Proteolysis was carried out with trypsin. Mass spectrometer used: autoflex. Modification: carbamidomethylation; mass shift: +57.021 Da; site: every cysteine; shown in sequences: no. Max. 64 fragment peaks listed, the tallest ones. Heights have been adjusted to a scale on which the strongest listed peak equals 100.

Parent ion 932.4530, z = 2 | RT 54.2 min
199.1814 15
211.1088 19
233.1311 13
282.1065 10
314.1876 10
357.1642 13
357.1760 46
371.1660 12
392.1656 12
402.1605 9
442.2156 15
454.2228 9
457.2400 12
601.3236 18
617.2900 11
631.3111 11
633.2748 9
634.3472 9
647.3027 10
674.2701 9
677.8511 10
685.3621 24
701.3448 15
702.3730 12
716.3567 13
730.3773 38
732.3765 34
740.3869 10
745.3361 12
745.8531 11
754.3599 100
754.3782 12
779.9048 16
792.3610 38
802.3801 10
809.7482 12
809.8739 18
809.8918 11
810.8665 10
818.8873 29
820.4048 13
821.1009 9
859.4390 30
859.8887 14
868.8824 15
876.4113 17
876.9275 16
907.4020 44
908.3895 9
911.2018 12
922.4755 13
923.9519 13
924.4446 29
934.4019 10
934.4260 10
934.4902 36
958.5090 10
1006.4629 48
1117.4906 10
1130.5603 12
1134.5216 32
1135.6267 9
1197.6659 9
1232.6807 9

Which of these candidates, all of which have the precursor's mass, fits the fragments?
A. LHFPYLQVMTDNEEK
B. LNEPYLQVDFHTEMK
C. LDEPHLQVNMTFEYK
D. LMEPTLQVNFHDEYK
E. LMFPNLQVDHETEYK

The answer is LNEPYLQVDFHTEMK, option B. How many b and y ions does each candidate match? 0 for A, 10 for B, 0 for C, 2 for D and 1 for E.

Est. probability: 0.99
Peak assignments: y12 2+ = 754.3599 | y8 = 1006.4629 | b3 = 357.1760 | y7 = 907.4020 | b6 = 730.3773 | y6 = 792.3610 | y9 = 1134.5216 | y13 2+ = 818.8873 | b2-NH3 = 211.1088 | y13-H2O 2+ = 809.8739 | precursor-NH3 2+ = 923.9519 | int PYLQVD = 716.3567 | y12-NH3 2+ = 745.8531 | b5 = 617.2900 | y9-NH3 = 1117.4906 | b4 = 454.2228